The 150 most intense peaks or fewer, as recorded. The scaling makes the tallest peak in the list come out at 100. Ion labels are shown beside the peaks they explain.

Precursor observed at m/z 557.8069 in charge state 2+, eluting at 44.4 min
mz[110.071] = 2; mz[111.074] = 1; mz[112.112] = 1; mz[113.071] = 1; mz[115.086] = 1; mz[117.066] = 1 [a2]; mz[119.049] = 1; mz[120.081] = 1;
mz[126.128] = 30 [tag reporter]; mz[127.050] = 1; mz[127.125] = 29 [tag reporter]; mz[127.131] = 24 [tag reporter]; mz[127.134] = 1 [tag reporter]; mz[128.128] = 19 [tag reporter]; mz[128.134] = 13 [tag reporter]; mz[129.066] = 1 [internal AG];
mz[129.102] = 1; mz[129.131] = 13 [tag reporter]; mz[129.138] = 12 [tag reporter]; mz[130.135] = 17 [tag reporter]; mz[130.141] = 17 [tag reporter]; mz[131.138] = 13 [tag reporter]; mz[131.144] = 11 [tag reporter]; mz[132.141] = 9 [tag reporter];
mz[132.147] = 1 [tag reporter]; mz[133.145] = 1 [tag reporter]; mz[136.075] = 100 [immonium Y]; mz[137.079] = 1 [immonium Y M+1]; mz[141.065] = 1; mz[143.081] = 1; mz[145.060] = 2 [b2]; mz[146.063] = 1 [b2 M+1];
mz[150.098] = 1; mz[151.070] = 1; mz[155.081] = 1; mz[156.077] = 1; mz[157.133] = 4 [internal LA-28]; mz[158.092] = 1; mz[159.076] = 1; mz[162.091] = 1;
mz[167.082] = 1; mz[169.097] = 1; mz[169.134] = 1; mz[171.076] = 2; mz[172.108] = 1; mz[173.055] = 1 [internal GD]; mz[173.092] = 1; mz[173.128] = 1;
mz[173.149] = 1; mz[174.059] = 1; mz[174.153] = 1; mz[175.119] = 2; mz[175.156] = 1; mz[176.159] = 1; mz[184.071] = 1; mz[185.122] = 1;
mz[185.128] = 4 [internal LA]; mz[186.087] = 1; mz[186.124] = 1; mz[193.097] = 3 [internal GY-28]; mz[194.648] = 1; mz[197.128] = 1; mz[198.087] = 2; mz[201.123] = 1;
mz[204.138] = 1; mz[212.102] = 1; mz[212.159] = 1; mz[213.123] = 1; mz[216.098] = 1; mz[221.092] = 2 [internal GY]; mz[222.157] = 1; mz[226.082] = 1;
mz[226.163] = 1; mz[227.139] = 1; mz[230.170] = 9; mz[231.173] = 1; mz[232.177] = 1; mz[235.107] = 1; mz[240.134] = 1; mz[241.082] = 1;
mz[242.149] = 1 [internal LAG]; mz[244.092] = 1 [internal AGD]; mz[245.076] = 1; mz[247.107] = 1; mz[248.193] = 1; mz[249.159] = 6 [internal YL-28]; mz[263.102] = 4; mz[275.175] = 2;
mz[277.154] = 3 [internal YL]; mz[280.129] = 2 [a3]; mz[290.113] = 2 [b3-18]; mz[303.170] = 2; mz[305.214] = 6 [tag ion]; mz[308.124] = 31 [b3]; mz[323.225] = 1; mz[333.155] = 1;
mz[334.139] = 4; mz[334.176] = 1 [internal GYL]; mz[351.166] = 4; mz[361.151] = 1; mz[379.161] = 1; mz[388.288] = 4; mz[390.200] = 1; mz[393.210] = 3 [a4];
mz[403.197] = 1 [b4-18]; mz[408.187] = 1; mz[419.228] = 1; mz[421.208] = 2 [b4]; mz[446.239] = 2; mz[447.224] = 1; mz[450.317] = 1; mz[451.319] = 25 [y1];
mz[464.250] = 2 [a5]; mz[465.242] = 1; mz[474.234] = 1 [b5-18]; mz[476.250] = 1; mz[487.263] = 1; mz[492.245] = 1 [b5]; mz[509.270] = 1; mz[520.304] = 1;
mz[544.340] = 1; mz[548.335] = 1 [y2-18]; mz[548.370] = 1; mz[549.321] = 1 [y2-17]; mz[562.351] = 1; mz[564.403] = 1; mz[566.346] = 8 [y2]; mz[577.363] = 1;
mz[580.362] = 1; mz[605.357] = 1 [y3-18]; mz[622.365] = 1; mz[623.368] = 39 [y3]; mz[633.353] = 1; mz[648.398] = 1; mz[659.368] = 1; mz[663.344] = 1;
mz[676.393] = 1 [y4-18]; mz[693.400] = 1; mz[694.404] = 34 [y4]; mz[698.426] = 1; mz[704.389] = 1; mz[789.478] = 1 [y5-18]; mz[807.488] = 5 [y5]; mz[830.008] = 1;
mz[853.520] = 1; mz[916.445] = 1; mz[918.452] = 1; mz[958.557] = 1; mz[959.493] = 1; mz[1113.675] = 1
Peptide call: SGYLAGDK[TMTpro] - firm, 99%
Mods: a TMTpro tag on K8
Calculated monoisotopic mass: 1113.5991 Da
Precursor error: +0.2 ppm
Explained intensity: 87%
Bond coverage: 6 of 7
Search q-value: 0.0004
Neutral mass: 1113.599 Da
Residues the ladder does not order: S1-G2

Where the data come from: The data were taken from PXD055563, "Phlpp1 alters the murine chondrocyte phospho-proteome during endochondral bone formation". Derived from Mus musculus. Conditions of this sample: material: chondrocytes; extract: total protein (unenriched); fraction: 05. Proteolysis was carried out with trypsin. The measurements were made on Orbitrap Fusion Lumos.